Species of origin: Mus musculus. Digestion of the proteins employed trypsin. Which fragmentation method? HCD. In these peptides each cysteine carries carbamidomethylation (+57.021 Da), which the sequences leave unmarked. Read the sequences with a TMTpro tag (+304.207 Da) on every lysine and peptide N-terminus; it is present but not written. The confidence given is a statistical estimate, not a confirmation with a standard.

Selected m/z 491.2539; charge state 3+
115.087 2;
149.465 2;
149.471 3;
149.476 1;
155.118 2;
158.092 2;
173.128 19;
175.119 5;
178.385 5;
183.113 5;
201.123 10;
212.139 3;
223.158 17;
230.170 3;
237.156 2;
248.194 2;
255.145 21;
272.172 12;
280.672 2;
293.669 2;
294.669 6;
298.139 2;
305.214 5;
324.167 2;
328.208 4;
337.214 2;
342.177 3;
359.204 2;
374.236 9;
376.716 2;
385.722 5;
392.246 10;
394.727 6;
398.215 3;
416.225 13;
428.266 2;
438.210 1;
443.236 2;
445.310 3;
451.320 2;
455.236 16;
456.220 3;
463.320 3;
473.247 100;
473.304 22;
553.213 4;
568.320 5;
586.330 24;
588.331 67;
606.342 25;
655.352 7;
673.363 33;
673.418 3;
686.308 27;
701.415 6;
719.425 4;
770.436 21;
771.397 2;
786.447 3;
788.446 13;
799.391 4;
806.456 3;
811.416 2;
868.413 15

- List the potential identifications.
  S[Phospho]VDISLGGSPR, 99%

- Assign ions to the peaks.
  - y1-NH3, 158.09
- int(IS-CO), 173.13
- y1, 175.12
- int(IS-H2O), 183.11
- int(IS), 201.12
- y2-NH3, 255.15
- y2, 272.17
- y6(2+), 293.67
- whole tag, 305.21
- y3-NH3, 342.18
- y3, 359.20
- y4-H2O, 398.22
- y4, 416.23
- y5-H2O, 455.24
- y5-NH3, 456.22
- y5, 473.25
- b2-H3PO4, 473.30
- y6-H2O, 568.32
- y6, 586.33
- b3-H3PO4, 588.33
- y7-H2O, 655.35
- y7, 673.36
- b3, 686.31
- b4-H3PO4, 701.42
- a4, 771.40
- y8, 786.45
- b5-H3PO4, 788.45
- b4, 799.39
- b5-H2O, 868.41

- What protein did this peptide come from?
  Pleckstrin homology domain-containing family A member 7 (Plekha7, Q3UIL6), residues 601 to 611.

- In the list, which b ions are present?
  b3 and b4.

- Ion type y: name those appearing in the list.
  y1, y2, y3, y4, y5, y6, y7 and y8.